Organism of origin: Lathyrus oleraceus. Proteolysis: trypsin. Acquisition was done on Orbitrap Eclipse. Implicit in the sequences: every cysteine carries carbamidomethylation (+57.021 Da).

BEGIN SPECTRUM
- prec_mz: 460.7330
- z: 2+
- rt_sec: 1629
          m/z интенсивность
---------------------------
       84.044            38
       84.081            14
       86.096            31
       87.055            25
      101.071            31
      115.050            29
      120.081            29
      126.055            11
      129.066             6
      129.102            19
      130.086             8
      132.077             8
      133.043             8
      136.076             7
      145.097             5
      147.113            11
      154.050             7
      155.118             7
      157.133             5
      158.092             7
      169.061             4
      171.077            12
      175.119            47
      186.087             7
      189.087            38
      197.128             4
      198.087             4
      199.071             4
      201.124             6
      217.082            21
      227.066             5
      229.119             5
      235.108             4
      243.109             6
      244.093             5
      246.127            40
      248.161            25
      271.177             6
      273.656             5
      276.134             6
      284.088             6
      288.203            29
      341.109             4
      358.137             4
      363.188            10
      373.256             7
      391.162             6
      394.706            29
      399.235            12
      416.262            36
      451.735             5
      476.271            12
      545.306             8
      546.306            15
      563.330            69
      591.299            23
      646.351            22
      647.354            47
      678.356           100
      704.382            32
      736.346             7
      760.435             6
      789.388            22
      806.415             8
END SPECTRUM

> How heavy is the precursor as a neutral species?
919.451 Da = 2 × (m/z − 1.00728).

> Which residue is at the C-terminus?
Lysine, K.

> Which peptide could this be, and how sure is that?
- SEIDLDTK [0.98]

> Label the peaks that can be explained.
Imm-E-H2O (84.044); Imm-K-NH3 (84.081); Imm-L/I (86.096); y1-H2O (129.102); y1-NH3 (130.086); y1 (147.113); a2 (189.087); b2-H2O (199.071); b2 (217.082); y2 (248.161); y3 (363.188); y4 (476.271); y5 (591.299); y6 (704.382)
Likely interfering peptide: GGQDFQIR [z=2] - b2 (115.050); y1 (175.119); b3 (243.109); y2 (288.203); b4 (358.137); y3 (416.262); y4 (563.330); y5 (678.356); y6 (806.415)